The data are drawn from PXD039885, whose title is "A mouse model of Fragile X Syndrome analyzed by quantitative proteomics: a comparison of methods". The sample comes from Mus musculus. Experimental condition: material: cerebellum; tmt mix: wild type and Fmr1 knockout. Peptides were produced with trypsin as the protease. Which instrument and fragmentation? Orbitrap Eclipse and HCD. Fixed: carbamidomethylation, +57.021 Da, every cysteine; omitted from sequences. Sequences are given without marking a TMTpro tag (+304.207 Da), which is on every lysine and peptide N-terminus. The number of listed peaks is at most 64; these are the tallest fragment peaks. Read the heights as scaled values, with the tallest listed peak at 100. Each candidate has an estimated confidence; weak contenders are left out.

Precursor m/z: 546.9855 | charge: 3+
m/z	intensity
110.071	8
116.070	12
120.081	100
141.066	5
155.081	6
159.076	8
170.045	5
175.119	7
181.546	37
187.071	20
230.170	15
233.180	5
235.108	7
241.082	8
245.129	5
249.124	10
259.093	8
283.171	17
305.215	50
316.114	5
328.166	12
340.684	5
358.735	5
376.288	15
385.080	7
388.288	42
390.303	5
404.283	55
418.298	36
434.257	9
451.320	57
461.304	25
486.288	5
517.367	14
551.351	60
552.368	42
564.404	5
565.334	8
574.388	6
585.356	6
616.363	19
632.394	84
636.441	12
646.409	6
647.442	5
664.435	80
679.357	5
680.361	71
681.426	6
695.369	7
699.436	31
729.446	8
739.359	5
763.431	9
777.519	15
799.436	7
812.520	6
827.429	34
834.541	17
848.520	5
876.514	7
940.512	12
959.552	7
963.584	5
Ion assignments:
451.320	y(1) +K
552.368	y(2) +T
699.436	y(3) +F
812.520	y(4) +L
418.298	b(1) +L
565.334	b(2) +M[Oxidation]
680.361	b(3) +D
827.429	b(4) +F
940.512	b(5) +L
681.426	y(3)-H2O
616.363	b(3)-CH4SO
763.431	b(4)-CH4SO
876.514	b(5)-CH4SO
390.303	a(1)
799.436	a(4)
120.081	imm(F)
305.215	tag ion
Likeliest peptide: LM[Oxidation]DFLFTK (secure)
PTMs: oxidation on M2 | Chemical formula: C65[13C]14H125N11[15N]4O19S | Theoretical neutral mass: 1637.9348 Da | Backbone bonds with an ion: 7 of 7 | Protein match: Sodium-driven chloride bicarbonate exchanger (Slc4a10, Q5DTL9) | Precursor neutral mass: 1637.935 Da | Order not shown by the fragments: none